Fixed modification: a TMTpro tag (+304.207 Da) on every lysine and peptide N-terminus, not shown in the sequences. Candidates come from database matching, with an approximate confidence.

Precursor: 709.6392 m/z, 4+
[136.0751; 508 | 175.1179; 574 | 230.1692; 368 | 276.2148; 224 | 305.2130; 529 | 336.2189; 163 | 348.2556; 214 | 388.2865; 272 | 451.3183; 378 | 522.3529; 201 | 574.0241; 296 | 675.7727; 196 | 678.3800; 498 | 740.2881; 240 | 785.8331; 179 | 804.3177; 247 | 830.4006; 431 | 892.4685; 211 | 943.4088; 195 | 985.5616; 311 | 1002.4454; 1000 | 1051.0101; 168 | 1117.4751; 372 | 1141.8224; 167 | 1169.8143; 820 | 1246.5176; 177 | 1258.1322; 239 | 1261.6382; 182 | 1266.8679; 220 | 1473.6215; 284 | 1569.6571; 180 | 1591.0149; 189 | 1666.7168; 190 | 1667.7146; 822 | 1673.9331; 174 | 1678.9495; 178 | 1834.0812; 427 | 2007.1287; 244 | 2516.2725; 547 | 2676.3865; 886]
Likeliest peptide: KKPPPEEN(+0.98)GDYTYVER (confidence 0.90)
Explained intensity: 41%; Cleavages seen: 7 of 15; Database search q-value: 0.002; From protein: Alpha-ketoglutarate-dependent dioxygenase alkB homolog 3 (Alkbh3, Q8K1E6); Species: Mus musculus; Stretches of unproven order: K1-K2, P4-E6, G9-D10, Y11-E15
What each peak is: 136.0751 (imm. Y) | 175.1179 (y1) | 305.2130 (whole tag) | 830.4006 (y6) | 1002.4454 (y8) | 1117.4751 (y9) | 1141.8224 (a2) | 1169.8143 (b2) | 1246.5176 (y10) | 1266.8679 (b3) | 1569.6571 (y13) | 1666.7168 (y14) | 1834.0812 (b8)

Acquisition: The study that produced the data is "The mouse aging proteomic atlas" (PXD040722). This sample is of Mus musculus origin. The sample: strain: C57BL/6J; genotype: wild type; mixed in run: ages 6, 15, 24 and 30 months. Protein cleavage by trypsin. The instrument was Orbitrap Fusion Lumos.